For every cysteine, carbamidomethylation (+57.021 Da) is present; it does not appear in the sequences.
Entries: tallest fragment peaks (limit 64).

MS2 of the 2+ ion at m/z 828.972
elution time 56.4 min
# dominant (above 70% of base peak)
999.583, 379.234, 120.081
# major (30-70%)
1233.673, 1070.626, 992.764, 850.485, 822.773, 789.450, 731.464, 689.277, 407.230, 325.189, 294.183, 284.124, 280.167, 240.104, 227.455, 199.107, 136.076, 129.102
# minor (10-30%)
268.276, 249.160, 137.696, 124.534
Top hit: QPVVYAPLPGEIVFK, fairly confident
PTMs: none
Bonds covered: 6 of 14
Neutral mass: 1655.929 Da
Stretches of unproven order: Q1-V3, P7-L8, P9-V13, F14-K15
Assigned peaks:
mz,ion
294.183,y_2
789.450,y_7
999.583,y_9
1070.626,y_10
1233.673,y_11
325.189,b_3
129.102,y_1-H2O
407.230,b_4-NH3
850.485,b_8-H2O
284.124,int. PGE
379.234,int. APLP
120.081,imm(F)
136.076,imm(Y)

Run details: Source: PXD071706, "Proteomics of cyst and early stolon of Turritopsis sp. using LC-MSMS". Sample details: organism: Turritopsis sp; material: cyst; treatment: mechanical injury. Proteolysis: trypsin. Data were collected with HCD fragmentation on LTQ Orbitrap.